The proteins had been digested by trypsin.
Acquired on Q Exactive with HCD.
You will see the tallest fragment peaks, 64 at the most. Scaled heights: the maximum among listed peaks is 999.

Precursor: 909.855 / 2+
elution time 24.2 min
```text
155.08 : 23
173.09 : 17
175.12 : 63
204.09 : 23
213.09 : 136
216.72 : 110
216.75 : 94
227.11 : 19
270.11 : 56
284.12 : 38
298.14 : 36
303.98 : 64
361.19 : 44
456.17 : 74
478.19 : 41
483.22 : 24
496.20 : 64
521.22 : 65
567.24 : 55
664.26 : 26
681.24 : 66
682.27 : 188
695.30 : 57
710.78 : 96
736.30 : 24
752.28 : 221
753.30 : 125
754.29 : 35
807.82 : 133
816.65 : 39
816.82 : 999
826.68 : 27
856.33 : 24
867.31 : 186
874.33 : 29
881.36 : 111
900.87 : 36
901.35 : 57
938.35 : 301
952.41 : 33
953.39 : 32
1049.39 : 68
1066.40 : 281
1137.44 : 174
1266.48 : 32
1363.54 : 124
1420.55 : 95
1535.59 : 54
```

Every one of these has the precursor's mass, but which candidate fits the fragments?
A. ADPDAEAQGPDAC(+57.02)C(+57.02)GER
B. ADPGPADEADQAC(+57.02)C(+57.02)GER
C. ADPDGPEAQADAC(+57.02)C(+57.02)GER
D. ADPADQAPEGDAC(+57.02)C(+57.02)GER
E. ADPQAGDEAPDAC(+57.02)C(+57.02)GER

Choice C, ADPDGPEAQADAC(+57.02)C(+57.02)GER. Matched b and y ions: 13 for A, 11 for B, 22 for C, 11 for D and 12 for E.

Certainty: near certain, 99%
Fragment assignments: 816.82 is y15^2, 938.35 is y8, 1066.40 is y9, 752.28 is y6, 682.27 is b7, 867.31 is y7, 1137.44 is y10, 213.09 is int(DP), 807.82 is y15-H2O^2, 753.30 is b8, 1363.54 is y12, 881.36 is b9, 710.78 is y13^2, 1420.55 is y13, 456.17 is b5, 1049.39 is y9-NH3, 681.24 is y5, 521.22 is y4, 496.20 is int(PDGPE), 175.12 is y1, 901.35 is prec-NH3^2, 270.11 is int(PDG), 567.24 is int(PDGPEA), 1535.59 is y14, 361.19 is y3, 284.12 is b3, 298.14 is int(PEA), 952.41 is b10, 1266.48 is y11, 874.33 is y16^2, 664.26 is b7-H2O, 155.08 is int(GP)